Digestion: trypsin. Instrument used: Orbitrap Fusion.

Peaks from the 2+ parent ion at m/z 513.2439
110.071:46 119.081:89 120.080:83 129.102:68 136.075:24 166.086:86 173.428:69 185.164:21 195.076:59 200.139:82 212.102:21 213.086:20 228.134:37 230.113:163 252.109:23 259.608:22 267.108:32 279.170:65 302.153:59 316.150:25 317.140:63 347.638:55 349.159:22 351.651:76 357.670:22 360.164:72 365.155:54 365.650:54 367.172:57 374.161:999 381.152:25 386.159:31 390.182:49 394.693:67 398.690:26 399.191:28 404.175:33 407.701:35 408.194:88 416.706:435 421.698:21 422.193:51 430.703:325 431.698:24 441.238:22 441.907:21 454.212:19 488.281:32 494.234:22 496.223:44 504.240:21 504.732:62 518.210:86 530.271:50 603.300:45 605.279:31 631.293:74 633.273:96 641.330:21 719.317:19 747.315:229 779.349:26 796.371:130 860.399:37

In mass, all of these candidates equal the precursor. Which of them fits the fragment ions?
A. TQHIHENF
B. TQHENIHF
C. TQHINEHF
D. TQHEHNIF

Answer: D (TQHEHNIF).

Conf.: very strong
What each peak is: 166.09 is y1+ | 279.17 is y2+ | 530.27 is y4+ | 796.37 is y6+ | 398.69 is y6++ | 230.11 is b2+ | 367.17 is b3+ | 633.27 is b5+ | 317.14 is b5++ | 747.32 is b6+ | 374.16 is b6++ | 860.40 is b7+ | 430.70 is b7++ | 779.35 is y6-NH3+ | 212.10 is b2-H2O+ | 213.09 is b2-NH3+ | 349.16 is b3-H2O+ | 365.16 is b6-H2O++ | 365.65 is b6-NH3++ | 421.70 is b7-H2O++ | 422.19 is b7-NH3++ | 605.28 is a5+ | 719.32 is a6+ | 504.24 is parent-H2O++ | 504.73 is parent-NH3++ | 200.14 is int NI-CO | 228.13 is int NI | 252.11 is int HN | 267.11 is int HE | 381.15 is int EHN | 494.23 is int EHNI | 518.21 is int HEHN | 110.07 is immonium H | 120.08 is immonium F